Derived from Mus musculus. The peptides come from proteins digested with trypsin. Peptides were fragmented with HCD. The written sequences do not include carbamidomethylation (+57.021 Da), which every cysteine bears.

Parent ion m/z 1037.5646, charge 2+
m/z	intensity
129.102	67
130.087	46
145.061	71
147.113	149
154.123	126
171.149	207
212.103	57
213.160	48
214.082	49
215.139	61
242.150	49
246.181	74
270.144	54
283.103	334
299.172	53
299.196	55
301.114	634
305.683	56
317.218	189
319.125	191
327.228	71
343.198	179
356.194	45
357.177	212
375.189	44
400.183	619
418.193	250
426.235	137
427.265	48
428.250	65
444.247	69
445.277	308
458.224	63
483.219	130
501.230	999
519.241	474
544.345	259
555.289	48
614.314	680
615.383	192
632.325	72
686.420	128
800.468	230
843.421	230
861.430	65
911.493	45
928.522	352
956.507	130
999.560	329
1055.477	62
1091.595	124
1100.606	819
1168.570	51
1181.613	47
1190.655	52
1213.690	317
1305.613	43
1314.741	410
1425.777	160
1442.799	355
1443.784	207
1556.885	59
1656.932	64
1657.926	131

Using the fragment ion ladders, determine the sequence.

Taking the precursor at m/z 1037.5646 with its charge of 2+, we get a neutral mass of 2073.115 Da.

Reading from the C-terminal end, the y series starts at water plus a proton (19.018):
y1 147.113: +128.095 = K
y2 246.181: +99.068 = V
y3 317.218: +71.037 = A
y4 445.277: +128.059 = Q
y5 544.345: +99.068 = V
y6 615.383: +71.038 = A
y7 686.420: +71.037 = A
y8 800.468: +114.048 = N
y9 928.522: +128.054 = Q
y10 999.560: +71.038 = A
y11 1100.606: +101.046 = T
y12 1213.690: +113.084 = L/I
y13 1314.741: +101.051 = T
y14 1442.799: +128.058 = Q
y16 1656.932: +214.133 = a gap that fits L/I + T (order open)
Difference between MH+ and the last y ion: 417.19 = an open gap

We read the b series from the N-terminus, starting from a proton (1.007):
b ion 145.061: +144.054 = a gap that fits G + S (order open)
b ion 319.125: +174.064 = a gap consistent with S + S
b ion 418.193: +99.068 = V
b ion 519.241: +101.048 = T
b ion 632.325: +113.084 = L/I
b ion 861.430: +229.105 = a gap that fits Q + T (order open)

The steps fix (144.054 Da)(174.064 Da)VTLQTLTAQNAAVQAVK, where a mass stands for residues that they leave open. Any L could be I.

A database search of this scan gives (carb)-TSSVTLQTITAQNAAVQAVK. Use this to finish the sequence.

144.054: (carb)-T, 144.053 by calculation
174.064: SS, 174.064 by calculation
Peptide mass: 2073.107 Da (calculated).

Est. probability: 90%
Fragment annotation:
  129.102 y1-H2O
  130.087 y1-NH3
  145.061 b1
  147.113 y1
  214.082 b2-H2O
  215.139 internal-TL
  242.150 internal-LQ
  246.181 y2
  299.172 internal-AVQ
  301.114 b3-H2O
  317.218 y3
  319.125 b3
  343.198 internal-TLQ
  356.194 internal-NAAV
  375.189 internal-SSVT
  400.183 b4-H2O
  418.193 b4
  427.265 y4-H2O
  428.250 y4-NH3
  444.247 internal-TLQT
  445.277 y4
  501.230 b5-H2O
  519.241 b5
  544.345 y5
  614.314 b6-H2O
  615.383 y6
  632.325 b6
  686.420 y7
  800.468 y8
  843.421 b8-H2O
  861.430 b8
  911.493 y9-NH3
  928.522 y9
  956.507 b9-H2O
  999.560 y10
  1100.606 y11
  1213.690 y12
  1314.741 y13
  1425.777 y14-NH3
  1442.799 y14
  1656.932 y16